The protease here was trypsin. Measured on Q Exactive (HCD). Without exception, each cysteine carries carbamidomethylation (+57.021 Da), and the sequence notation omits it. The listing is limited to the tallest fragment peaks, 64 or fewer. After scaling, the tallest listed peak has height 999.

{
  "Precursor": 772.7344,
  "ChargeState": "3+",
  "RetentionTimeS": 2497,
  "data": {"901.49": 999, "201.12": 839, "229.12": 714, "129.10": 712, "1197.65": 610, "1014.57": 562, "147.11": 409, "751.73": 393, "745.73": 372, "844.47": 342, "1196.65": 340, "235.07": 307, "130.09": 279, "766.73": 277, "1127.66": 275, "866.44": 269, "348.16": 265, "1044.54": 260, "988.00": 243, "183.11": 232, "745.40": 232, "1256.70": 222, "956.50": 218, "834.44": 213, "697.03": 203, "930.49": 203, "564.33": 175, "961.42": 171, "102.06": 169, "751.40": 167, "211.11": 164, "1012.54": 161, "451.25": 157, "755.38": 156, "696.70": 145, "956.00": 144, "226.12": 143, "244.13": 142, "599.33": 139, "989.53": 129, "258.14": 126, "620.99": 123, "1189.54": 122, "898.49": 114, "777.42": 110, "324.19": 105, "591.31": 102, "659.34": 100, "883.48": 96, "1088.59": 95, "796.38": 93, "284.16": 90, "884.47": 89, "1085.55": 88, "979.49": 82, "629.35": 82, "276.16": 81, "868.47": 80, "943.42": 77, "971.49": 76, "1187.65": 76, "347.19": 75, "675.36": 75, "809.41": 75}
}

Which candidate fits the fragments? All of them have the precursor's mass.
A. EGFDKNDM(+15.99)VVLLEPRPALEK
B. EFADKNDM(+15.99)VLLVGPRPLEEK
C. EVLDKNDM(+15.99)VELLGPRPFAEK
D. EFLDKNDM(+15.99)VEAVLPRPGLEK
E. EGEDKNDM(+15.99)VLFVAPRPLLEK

C

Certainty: 0.99
Marked peaks:
102.06 a1
129.10 y1-H2O
130.09 y1-NH3
147.11 y1
201.12 a2
211.11 b2-H2O
229.12 b2
244.13 int. DK
258.14 y2-H2O
276.16 y2
284.16 b5-H2O++
324.19 b3-H2O
347.19 y3
451.25 y8++
564.33 y10++
591.31 y5
696.70 y18+++
697.03 y18+++ 13C
751.40 precursor-CH4SO+++
751.73 precursor-CH4SO+++ 13C
766.73 precursor-H2O+++
777.42 y14-CH4SO++
796.38 b7-H2O
809.41 y14++
834.44 y15-CH4SO++
844.47 y7
866.44 y15++
883.48 y8-H2O
884.47 y8-NH3
901.49 y8
930.49 y16++
943.42 b8-H2O
956.00 y17-CH4SO++
956.50 y17-CH4SO++ 13C
961.42 b8
979.49 y17-NH3++
988.00 y17++
1012.54 y18-CH4SO++
1014.57 y9
1044.54 y18++
1085.55 b19++
1127.66 y10
1189.54 b10
1256.70 y11